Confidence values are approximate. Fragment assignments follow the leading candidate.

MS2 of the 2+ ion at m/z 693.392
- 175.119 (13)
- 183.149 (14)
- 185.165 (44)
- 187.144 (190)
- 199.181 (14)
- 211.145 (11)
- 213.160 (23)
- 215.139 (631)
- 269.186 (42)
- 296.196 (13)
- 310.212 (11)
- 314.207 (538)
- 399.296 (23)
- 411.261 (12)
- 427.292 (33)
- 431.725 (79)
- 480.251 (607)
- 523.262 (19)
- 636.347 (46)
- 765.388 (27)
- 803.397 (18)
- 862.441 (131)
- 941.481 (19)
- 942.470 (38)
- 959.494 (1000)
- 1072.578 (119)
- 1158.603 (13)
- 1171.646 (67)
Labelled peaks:
175.119	y1
183.149	internal-IP-CO
185.165	internal-LV-CO
187.144	a2
211.145	internal-IP
213.160	internal-LV
215.139	b2
296.196	b3-H2O
310.212	internal-VIP
314.207	b3
399.296	a4
427.292	b4
431.725	y8++
480.251	y9++
523.262	y5
636.347	y6
765.388	y7
862.441	y8
941.481	y9-H2O
942.470	y9-NH3
959.494	y9
1072.578	y10
1171.646	y11
Likeliest peptide: TLVIPPELGYGAR
Certainty: 99%
Other contenders: n/a
Calculated monoisotopic mass: 1384.7715 Da; Bonds covered: 8 of 12; Measured neutral mass: 1384.769 Da; Residues the ladder does not order: T1-L2, G9-A12

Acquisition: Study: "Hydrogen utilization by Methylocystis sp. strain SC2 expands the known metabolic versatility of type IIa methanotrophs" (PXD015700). Source organism: Methylocystis hydrogenophila. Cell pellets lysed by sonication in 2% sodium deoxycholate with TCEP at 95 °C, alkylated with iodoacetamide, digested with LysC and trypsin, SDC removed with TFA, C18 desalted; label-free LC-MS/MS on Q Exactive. Recorded for this sample: strain: SC2; material: cells. The proteins underwent trypsin digestion. Measurements were performed with Q Exactive as the instrument.